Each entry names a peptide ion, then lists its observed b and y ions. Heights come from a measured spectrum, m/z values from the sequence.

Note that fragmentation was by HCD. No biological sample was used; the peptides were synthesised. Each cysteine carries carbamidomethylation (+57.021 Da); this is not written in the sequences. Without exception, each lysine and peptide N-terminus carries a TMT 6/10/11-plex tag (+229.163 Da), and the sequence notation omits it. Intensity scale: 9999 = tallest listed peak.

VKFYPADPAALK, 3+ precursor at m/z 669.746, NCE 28
- 329.2386 | 100 (b1+)
- 343.7519 | 100 (b2++)
- 364.7470 | 800 (y5++)
- 376.2757 | 600 (y1+)
- 417.2861 | 400 (b3++)
- 489.3598 | 600 (y2+)
- 498.8178 | 2500 (b4++)
- 506.3055 | 400 (y8++)
- 547.3442 | 100 (b5++)
- 560.3969 | 600 (y3+)
- 582.8627 | 800 (b6++)
- 631.4340 | 400 (y4+)
- 640.3762 | 9999 (b7++)
- 688.9026 | 200 (b8++)
- 724.4211 | 500 (b9++)
- 728.4868 | 3899 (y5+)
- 759.9397 | 300 (b10++)
- 816.4817 | 100 (b11++)
- 840.0002 | 100 (y11++)
- 843.5137 | 300 (y6+)
- 996.6282 | 200 (b4+)
- 1011.6036 | 400 (y8+)
- 1279.7451 | 200 (b7+)

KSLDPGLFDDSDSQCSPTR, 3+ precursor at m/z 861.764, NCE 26
- 175.1190 | 200 (y1+)
- 294.2177 | 200 (b1++)
- 337.7337 | 300 (b2++)
- 373.2194 | 300 (y3+)
- 394.2757 | 300 (b3++)
- 451.7892 | 9999 (b4++)
- 460.2514 | 300 (y4+)
- 500.3156 | 200 (b5++)
- 528.8263 | 1400 (b6++)
- 585.3683 | 900 (b7++)
- 587.4281 | 200 (b1+)
- 620.2820 | 200 (y5+)
- 658.9026 | 300 (b8++)
- 674.4601 | 200 (b2+)
- 716.4160 | 400 (b9++)
- 748.3406 | 100 (y6+)
- 773.9295 | 400 (b10++)
- 787.5442 | 100 (b3+)
- 835.3727 | 1400 (y7+)
- 841.3597 | 100 (y15++)
- 874.9590 | 300 (b12++)
- 902.5712 | 1300 (b4+)
- 950.3996 | 200 (y8+)
- 1037.4316 | 1000 (y9+)
- 1056.6454 | 200 (b6+)
- 1152.4586 | 800 (y10+)
- 1169.7294 | 100 (b7+)
- 1267.4856 | 800 (y11+)
- 1414.5540 | 700 (y12+)
- 1527.6381 | 100 (y13+)
- 1584.6594 | 200 (y14+)
- 1681.7123 | 1800 (y15+)

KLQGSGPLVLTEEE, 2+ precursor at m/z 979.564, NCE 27
- 148.0604 | 200 (y1+)
- 277.1030 | 500 (y2+)
- 406.1456 | 200 (y3+)
- 507.1933 | 600 (y4+)
- 563.8528 | 200 (b7++)
- 587.4281 | 500 (b1+)
- 620.2773 | 800 (y5+)
- 620.3949 | 3601 (b8++)
- 669.9291 | 9999 (b9++)
- 700.5121 | 400 (b2+)
- 719.3458 | 200 (y6+)
- 726.4711 | 7201 (b10++)
- 776.9950 | 3701 (b11++)
- 828.5707 | 600 (b3+)
- 841.5163 | 3601 (b12++)
- 885.5922 | 200 (b4+)
- 906.0376 | 3798 (b13++)
- 929.4826 | 200 (y8+)
- 972.6243 | 500 (b5+)
- 986.5041 | 100 (y9+)
- 1029.6458 | 500 (b6+)
- 1130.5576 | 100 (y11+)
- 1239.7825 | 500 (b8+)
- 1338.8510 | 900 (b9+)
- 1451.9351 | 300 (b10+)

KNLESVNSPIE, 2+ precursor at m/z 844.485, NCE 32
- 148.0604 | 200 (y1+)
- 261.1445 | 1100 (y2+)
- 358.1973 | 5200 (y3+)
- 445.2293 | 1300 (y4+)
- 515.8185 | 3999 (b5++)
- 559.2722 | 100 (y5+)
- 565.3527 | 3200 (b6++)
- 587.4281 | 900 (b1+)
- 622.3741 | 8798 (b7++)
- 665.8902 | 9999 (b8++)
- 701.4710 | 600 (b2+)
- 714.4166 | 1000 (b9++)
- 770.9586 | 2199 (b10++)
- 814.5551 | 600 (b3+)
- 943.5977 | 1300 (b4+)
- 1030.6298 | 1300 (b5+)
- 1129.6981 | 1100 (b6+)
- 1243.7411 | 1899 (b7+)
- 1330.7731 | 1300 (b8+)

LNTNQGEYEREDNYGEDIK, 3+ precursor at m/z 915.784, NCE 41
- 343.2543 | 5497 (b1+)
- 376.2757 | 7699 (y1+)
- 457.2972 | 3601 (b2+)
- 489.3598 | 9999 (y2+)
- 558.3448 | 1500 (b3+)
- 604.3867 | 2199 (y3+)
- 672.3878 | 2800 (b4+)
- 717.8624 | 800 (b10++)
- 733.4293 | 700 (y4+)
- 734.3675 | 400 (y10++)
- 790.4508 | 2099 (y5+)
- 800.4464 | 1400 (b5+)
- 839.8972 | 2600 (b12++)
- 857.4678 | 900 (b6+)
- 880.4205 | 400 (y12++)
- 896.9186 | 300 (b13++)
- 953.5141 | 900 (y6+)
- 986.5104 | 2800 (b7+)
- 1067.5570 | 1000 (y7+)
- 1128.9957 | 1000 (b17++)
- 1149.5737 | 600 (b8+)
- 1278.6163 | 900 (b9+)
- 1311.6266 | 400 (y9+)

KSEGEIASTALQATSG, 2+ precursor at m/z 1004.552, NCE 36
- 163.0713 | 500 (y2+)
- 264.1190 | 300 (y3+)
- 463.2147 | 200 (y5+)
- 587.4281 | 400 (b1+)
- 630.8636 | 3300 (b8++)
- 674.4601 | 200 (b2+)
- 681.3875 | 5297 (b9++)
- 716.9060 | 9999 (b10++)
- 773.4481 | 4899 (b11++)
- 803.5027 | 500 (b3+)
- 837.4774 | 4899 (b12++)
- 860.5242 | 200 (b4+)
- 872.9959 | 1500 (b13++)
- 923.5198 | 300 (b14++)
- 989.5668 | 1899 (b5+)
- 1102.6509 | 1500 (b6+)
- 1173.6880 | 1700 (b7+)
- 1260.7200 | 900 (b8+)
- 1361.7677 | 900 (b9+)
- 1432.8048 | 1400 (b10+)
- 1545.8888 | 1000 (b11+)
- 1673.9474 | 200 (b12+)

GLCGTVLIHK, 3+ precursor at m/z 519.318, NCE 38
- 257.1710 | 9701 (y2++)
- 287.1917 | 300 (b1+)
- 313.7130 | 1300 (y3++)
- 370.2550 | 400 (y4++)
- 376.2757 | 8598 (y1+)
- 400.2757 | 1200 (b2+)
- 419.7892 | 100 (y5++)
- 513.3347 | 9999 (y2+)
- 560.3064 | 1000 (b3+)
- 617.3278 | 1300 (b4+)
- 626.4187 | 2700 (y3+)
- 718.3755 | 4499 (b5+)
- 739.5027 | 1000 (y4+)
- 817.4440 | 3999 (b6+)
- 838.5712 | 100 (y5+)
- 930.5280 | 2099 (b7+)
- 1043.6121 | 400 (b8+)

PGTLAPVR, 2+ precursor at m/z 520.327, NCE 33
- 175.1190 | 9999 (y1+)
- 371.2401 | 1100 (y3+)
- 384.2444 | 600 (b2+)
- 442.2773 | 900 (y4+)
- 485.2921 | 1000 (b3+)
- 555.3613 | 700 (y5+)
- 598.3762 | 2900 (b4+)
- 669.4133 | 8398 (b5+)
- 713.4304 | 1400 (y7+)
- 766.4661 | 800 (b6+)
- 865.5345 | 3899 (b7+)

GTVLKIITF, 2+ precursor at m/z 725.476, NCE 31
- 267.1339 | 300 (y2+)
- 287.1917 | 400 (b1+)
- 388.2393 | 500 (b2+)
- 479.3285 | 2500 (b5++)
- 487.3078 | 800 (b3+)
- 535.8705 | 5497 (b6++)
- 592.4125 | 9999 (b7++)
- 600.3918 | 700 (b4+)
- 642.9364 | 6801 (b8++)
- 850.5599 | 800 (y5+)
- 957.6497 | 300 (b5+)
- 963.6440 | 1000 (y6+)
- 1062.7124 | 900 (y7+)
- 1163.7601 | 300 (y8+)

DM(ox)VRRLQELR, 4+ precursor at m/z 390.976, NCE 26
- 175.1190 | 1666 (y1+)
- 288.2030 | 3332 (y2+)
- 345.1971 | 9999 (b1+)
- 357.2245 | 3332 (y8+++)
- 406.2363 | 6664 (y9+++)
- 417.2456 | 3332 (y3+)

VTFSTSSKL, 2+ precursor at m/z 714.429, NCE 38
- 329.2386 | 9999 (b1+)
- 430.2863 | 4799 (b2+)
- 489.3598 | 1800 (y2+)
- 576.3918 | 2400 (y3+)
- 577.3547 | 2600 (b3+)
- 648.8818 | 3501 (b8++)
- 663.4238 | 3401 (y4+)
- 664.3867 | 2700 (b4+)
- 764.4716 | 2800 (y5+)
- 765.4344 | 1500 (b5+)
- 851.5035 | 4499 (y6+)
- 852.4664 | 1500 (b6+)
- 939.4985 | 900 (b7+)
- 998.5720 | 3798 (y7+)
- 1099.6196 | 9301 (y8+)

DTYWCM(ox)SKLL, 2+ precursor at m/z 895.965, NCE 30
- 345.1971 | 9999 (b1+)
- 446.2448 | 5000 (b2+)
- 602.4438 | 3332 (y3+)
- 609.3082 | 6664 (b3+)
- 689.4759 | 3332 (y4+)
- 773.8754 | 9999 (b8++)
- 795.3875 | 5000 (b4+)
- 830.4174 | 9999 (b9++)
- 955.4181 | 1666 (b5+)
- 996.5419 | 1666 (y6+)
- 1182.6212 | 1666 (y7+)
- 1446.7323 | 1666 (y9+)

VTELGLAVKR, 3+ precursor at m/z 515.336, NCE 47
- 175.1190 | 8998 (y1+)
- 266.6920 | 300 (y2++)
- 316.2263 | 200 (y3++)
- 329.2386 | 4699 (b1+)
- 351.7448 | 500 (y4++)
- 408.2869 | 400 (y5++)
- 430.2863 | 3501 (b2+)
- 436.7976 | 800 (y6++)
- 493.3396 | 2300 (y7++)
- 532.3768 | 500 (y2+)
- 557.8609 | 600 (y8++)
- 559.3289 | 9999 (b3+)
- 608.3848 | 2800 (y9++)
- 631.4453 | 500 (y3+)
- 672.4130 | 2800 (b4+)
- 685.4446 | 2800 (b9++)
- 702.4824 | 1100 (y4+)
- 729.4344 | 8398 (b5+)
- 842.5185 | 2600 (b6+)
- 872.5879 | 2199 (y6+)
- 913.5556 | 1800 (b7+)
- 985.6720 | 1400 (y7+)
- 1012.6240 | 300 (b8+)
- 1114.7146 | 300 (y8+)
- 1215.7622 | 1100 (y9+)

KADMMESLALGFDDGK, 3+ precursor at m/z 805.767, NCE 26
- 376.2757 | 600 (y1+)
- 387.2497 | 1400 (b3++)
- 405.7134 | 100 (y5++)
- 433.2972 | 1700 (y2+)
- 452.7700 | 200 (b4++)
- 490.7661 | 500 (y7++)
- 518.2902 | 400 (b5++)
- 526.2847 | 300 (y8++)
- 548.3242 | 1400 (y3+)
- 582.8115 | 1200 (b6++)
- 626.3275 | 2099 (b7++)
- 663.3511 | 1899 (y4+)
- 682.8696 | 3701 (b8++)
- 718.3881 | 9999 (b9++)
- 774.9301 | 5800 (b10++)
- 803.4409 | 4199 (b11++)
- 810.4195 | 1999 (y5+)
- 867.4410 | 6601 (y6+)
- 876.9751 | 800 (b12++)
- 934.4885 | 900 (b13++)
- 980.5250 | 2300 (y7+)
- 992.0020 | 900 (b14++)
- 1020.5128 | 200 (b15++)
- 1051.5621 | 1200 (y8+)
- 1164.6157 | 300 (b6+)
- 1251.6477 | 400 (b7+)
- 1364.7318 | 400 (b8+)
- 1435.7689 | 500 (b9+)
- 1642.8018 | 300 (y13+)